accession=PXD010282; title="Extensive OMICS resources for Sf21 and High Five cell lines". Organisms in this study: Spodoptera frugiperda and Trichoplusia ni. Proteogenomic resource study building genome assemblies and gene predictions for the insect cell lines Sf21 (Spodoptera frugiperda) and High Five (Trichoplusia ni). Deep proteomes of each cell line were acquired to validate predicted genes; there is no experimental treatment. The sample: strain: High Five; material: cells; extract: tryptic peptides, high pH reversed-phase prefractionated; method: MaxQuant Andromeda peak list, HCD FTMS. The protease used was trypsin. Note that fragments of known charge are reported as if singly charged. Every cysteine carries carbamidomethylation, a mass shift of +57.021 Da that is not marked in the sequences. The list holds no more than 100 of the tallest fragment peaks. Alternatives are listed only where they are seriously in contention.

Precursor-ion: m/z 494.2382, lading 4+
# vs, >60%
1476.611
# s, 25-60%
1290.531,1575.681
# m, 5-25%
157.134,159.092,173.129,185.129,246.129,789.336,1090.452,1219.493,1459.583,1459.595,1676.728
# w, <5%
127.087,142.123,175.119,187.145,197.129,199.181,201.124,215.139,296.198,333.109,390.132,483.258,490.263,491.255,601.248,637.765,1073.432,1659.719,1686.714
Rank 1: ALLTVWAEHMSEDCRR
Certainty: 0.99
PTMs: only the fixed ones; Monoisotopic mass: 1972.9248 Da; Mass error: -0.5 ppm; Precursor neutral mass: 1972.924 Da; Residues whose order the peaks leave open: A1-L2, H9-D13, C14-R15
Peak identities:
  157.13 a2
  159.09 imm W
  173.13 internal-TV-CO
  175.12 y1
  185.13 b2
  187.15 internal-LT-CO
  197.13 internal-LT-H2O
  201.12 internal-TV
  215.14 internal-LT
  246.13 y3++
  491.26 y3
  601.25 y9-H2O++
  1073.43 y8-NH3
  1090.45 y8
  1219.49 y9
  1290.53 y10
  1459.58 y11-NH3
  1476.61 y11
  1575.68 y12
  1676.73 y13